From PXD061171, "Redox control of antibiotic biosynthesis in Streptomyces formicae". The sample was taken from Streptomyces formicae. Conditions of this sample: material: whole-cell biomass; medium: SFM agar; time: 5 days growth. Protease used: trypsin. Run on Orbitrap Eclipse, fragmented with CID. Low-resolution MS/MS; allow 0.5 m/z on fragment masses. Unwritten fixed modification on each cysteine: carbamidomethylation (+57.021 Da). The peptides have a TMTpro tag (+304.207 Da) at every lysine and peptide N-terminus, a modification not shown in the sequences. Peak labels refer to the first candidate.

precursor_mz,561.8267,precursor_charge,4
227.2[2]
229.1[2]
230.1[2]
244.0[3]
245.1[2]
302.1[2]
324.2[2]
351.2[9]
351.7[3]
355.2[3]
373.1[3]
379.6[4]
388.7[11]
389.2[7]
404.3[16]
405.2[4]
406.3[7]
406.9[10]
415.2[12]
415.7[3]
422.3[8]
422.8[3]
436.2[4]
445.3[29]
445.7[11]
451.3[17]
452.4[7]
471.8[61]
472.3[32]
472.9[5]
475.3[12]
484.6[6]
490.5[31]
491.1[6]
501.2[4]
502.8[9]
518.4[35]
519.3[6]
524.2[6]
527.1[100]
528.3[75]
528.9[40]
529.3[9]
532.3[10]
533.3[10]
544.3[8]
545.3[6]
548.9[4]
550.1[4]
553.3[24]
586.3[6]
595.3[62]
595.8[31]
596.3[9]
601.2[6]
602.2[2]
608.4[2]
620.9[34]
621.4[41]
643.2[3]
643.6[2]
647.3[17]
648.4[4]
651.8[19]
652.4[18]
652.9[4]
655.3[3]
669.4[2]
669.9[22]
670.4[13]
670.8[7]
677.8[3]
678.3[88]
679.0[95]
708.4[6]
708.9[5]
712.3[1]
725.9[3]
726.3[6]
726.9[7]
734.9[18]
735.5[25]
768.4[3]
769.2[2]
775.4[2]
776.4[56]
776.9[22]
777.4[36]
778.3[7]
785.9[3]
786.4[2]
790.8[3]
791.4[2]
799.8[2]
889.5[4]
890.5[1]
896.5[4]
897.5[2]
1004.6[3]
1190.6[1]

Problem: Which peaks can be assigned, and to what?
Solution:
451.3: y_1 +K
351.2: y_3(2+) +HI
415.2: y_4(2+) +Q
471.8: y_5(2+) +I
620.9: y_8(2+) +NAI
678.3: y_9(2+) +D
734.9: y_10(2+) +L
490.5: y_10(3+)
404.3: b_1 +V
475.3: b_2 +A
532.3: b_3 +G
647.3: b_4 +D
776.4: b_5 +E
388.7: b_5(2+)
889.5: b_6 +L
445.3: b_6(2+)
1004.6: b_7 +D
502.8: b_7(2+)
595.3: b_9(2+) +NA
651.8: b_10(2+) +I
669.9: y_9-NH3(2+) or y_9-H2O(2+)
405.2: b_1 M+1
648.4: b_4 M+1
890.5: b_6 M+1

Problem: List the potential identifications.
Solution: VAGDELDNAIIQHIK
Assignment confidence: very strong
Runners-up: n/a